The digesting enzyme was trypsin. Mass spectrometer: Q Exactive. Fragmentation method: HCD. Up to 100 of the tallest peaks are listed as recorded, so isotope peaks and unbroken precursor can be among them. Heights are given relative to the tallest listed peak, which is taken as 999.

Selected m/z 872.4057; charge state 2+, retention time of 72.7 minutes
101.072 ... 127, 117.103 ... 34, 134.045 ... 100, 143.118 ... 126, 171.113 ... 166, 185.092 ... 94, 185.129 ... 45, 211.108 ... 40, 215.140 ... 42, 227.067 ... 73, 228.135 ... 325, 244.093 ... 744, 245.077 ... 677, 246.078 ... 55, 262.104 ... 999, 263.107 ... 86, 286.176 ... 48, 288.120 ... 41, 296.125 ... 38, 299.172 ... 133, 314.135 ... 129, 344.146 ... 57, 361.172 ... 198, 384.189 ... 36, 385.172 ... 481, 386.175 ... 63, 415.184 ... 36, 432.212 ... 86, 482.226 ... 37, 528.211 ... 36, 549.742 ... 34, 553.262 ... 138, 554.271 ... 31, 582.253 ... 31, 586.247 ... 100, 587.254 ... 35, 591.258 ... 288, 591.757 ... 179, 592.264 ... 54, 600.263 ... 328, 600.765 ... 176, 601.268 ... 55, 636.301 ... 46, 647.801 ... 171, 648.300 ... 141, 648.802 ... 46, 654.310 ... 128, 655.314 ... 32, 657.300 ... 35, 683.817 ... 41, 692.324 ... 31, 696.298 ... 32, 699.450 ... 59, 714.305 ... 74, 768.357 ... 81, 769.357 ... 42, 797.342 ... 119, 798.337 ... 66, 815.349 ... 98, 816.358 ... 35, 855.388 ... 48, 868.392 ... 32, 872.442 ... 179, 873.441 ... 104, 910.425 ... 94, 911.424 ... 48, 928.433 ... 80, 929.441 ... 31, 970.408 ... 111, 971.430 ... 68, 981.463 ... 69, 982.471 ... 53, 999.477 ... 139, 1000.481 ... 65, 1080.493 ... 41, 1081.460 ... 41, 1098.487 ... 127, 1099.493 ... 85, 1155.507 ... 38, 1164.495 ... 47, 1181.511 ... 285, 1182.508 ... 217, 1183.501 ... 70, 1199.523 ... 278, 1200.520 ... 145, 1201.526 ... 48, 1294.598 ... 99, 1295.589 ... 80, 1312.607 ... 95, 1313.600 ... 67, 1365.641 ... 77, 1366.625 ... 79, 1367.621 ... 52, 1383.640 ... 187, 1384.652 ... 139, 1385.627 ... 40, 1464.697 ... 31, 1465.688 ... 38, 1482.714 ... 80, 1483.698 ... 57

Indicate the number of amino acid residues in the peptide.
Peptide length = 17 residues.

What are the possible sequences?
PSEAPATNSDQTIAVQD
Match probability: 99%
Also possible: none in contention

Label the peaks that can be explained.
[(262.104, "y2"), (244.093, "y2-H2O"), (245.077, "y2-NH3"), (385.172, "b4"), (228.135, "internal VQ"), (1181.511, "b12-H2O"), (1199.523, "b12"), (1182.508, "b12-H2O iso1"), (361.172, "y3"), (1383.640, "b14"), (171.113, "internal AV"), (1200.520, "b12 iso1"), (1384.652, "b14 iso1"), (553.262, "b6"), (299.172, "internal AVQ"), (314.135, "b3"), (654.310, "b7"), (101.072, "Imm-Q"), (1098.487, "b11"), (143.118, "internal AV-CO"), (970.408, "b10"), (134.045, "y1"), (586.247, "internal PATNSD"), (1294.598, "b13-H2O"), (1312.607, "b13"), (185.092, "b2"), (263.107, "y2 iso1"), (432.212, "y4"), (1099.493, "b11 iso1"), (768.357, "b8"), (1482.714, "b15"), (1366.625, "b14-NH3"), (1365.641, "b14-H2O"), (1183.501, "b12-H2O iso2"), (1313.600, "b13 iso1"), (386.175, "b4 iso1"), (344.146, "y3-NH3"), (246.078, "y2-NH3 iso1"), (1367.621, "b14-NH3 iso1"), (1201.526, "b12 iso2"), (855.388, "b9"), (286.176, "internal TIA"), (636.301, "b7-H2O"), (185.129, "internal IA"), (769.357, "b8 iso1"), (215.140, "internal TI"), (288.120, "internal SEA"), (1081.460, "b11-NH3"), (296.125, "b3-H2O"), (1465.688, "b15-NH3"), (482.226, "b5"), (415.184, "y4-NH3"), (384.189, "internal PATN"), (587.254, "internal PATNSD iso1"), (655.314, "b7 iso1"), (1464.697, "b15-H2O")]

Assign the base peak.
Identity of m/z 262.104: y2 - the last 2 residues (QD), charge 1+.